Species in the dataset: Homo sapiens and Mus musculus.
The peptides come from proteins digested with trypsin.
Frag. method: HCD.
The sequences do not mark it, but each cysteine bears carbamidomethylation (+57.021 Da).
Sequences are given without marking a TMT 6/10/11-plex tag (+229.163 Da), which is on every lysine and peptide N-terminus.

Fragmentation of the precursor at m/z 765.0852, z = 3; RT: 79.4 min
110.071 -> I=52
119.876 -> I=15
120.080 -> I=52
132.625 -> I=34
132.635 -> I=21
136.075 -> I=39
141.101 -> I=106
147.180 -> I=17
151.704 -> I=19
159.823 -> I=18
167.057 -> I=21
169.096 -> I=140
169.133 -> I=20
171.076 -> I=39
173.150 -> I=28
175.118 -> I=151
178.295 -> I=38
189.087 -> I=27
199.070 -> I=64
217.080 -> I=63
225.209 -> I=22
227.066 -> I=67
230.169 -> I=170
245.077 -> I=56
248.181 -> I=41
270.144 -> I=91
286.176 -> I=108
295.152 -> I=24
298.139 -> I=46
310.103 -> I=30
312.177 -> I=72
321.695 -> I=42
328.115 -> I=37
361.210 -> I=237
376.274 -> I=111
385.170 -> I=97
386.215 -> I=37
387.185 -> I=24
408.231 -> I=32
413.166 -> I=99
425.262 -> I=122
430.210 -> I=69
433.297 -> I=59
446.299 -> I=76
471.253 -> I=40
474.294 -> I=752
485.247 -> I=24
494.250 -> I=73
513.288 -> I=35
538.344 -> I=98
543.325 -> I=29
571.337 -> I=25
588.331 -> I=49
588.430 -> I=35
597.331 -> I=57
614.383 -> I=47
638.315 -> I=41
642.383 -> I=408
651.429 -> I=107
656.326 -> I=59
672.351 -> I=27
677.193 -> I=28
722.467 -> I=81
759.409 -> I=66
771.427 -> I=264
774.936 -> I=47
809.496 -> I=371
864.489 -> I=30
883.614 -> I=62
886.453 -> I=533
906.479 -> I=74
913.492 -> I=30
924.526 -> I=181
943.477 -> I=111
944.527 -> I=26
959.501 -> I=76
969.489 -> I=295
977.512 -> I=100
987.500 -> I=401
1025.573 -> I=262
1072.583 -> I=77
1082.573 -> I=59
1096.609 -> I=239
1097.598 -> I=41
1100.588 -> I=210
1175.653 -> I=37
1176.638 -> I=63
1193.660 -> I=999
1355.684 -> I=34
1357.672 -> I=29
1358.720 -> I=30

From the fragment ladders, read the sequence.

Neutral precursor mass: 2292.234 Da, from m/z 765.0852 at charge 3+.

y ladder from the C-terminus, baseline water + proton = 19.018:
y1 175.118: +156.100 = R
y2 312.177: +137.059 = H
y3 425.262: +113.085 = L/I
y4 538.344: +113.082 = L/I
y5 651.429: +113.085 = L/I
y6 722.467: +71.038 = A
y7 809.496: +87.029 = S
y8 924.526: +115.030 = D
y9 1025.573: +101.047 = T
y10 1096.609: +71.036 = A
y11 1193.660: +97.051 = P
What is left from the last y ion to MH+: 1099.58 = residues left unassigned

b series, read from the N-terminus, starting from a proton (1.007):
b1 361.210: +360.203 = M with the terminal +229.16
b2 474.294: +113.084 = L/I
b4 642.383: +168.089 = a gap (could be A + P, in either order)
b5 771.427: +129.044 = E
b6 886.453: +115.026 = D
b7 987.500: +101.047 = T
b8 1100.588: +113.088 = L/I

The steps fix ML<gap 168.089>EDTLPATDSALLLHR, where a mass stands for residues that they leave open. Mass does not tell L from I, so L stands for either.

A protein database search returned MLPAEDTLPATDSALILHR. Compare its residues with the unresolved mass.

168.089: PA, 168.090 by calculation
The peptide's calculated mass is 2292.235 Da.

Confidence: 0.99
Annotated peaks: 110.07 = imm. H, 141.10 = int. PA-CO, 169.10 = int. PA, 175.12 = y1, 189.09 = int. DT-CO, 199.07 = int. DT-H2O, 217.08 = int. DT, 227.07 = int. ED-H2O, 230.17 = intact tag, 245.08 = int. ED, 270.14 = int. PAT, 295.15 = y2-NH3, 298.14 = int. PAE, 312.18 = y2, 361.21 = b1, 385.17 = int. PATD, 387.19 = int. DSAL, 408.23 = y3-NH3, 413.17 = int. PAED, 425.26 = y3, 446.30 = a2, 474.29 = b2, 513.29 = y9²⁺, 538.34 = y4, 588.33 = y11-H2O²⁺, 597.33 = y11²⁺, 642.38 = b4, 651.43 = y5, 722.47 = y6, 759.41 = parent-NH3³⁺, 771.43 = b5, 809.50 = y7, 886.45 = b6, 924.53 = y8, 959.50 = a7, 969.49 = b7-H2O, 987.50 = b7, 1025.57 = y9, 1072.58 = a8, 1082.57 = b8-H2O, 1096.61 = y10, 1100.59 = b8, 1175.65 = y11-H2O, 1176.64 = y11-NH3, 1193.66 = y11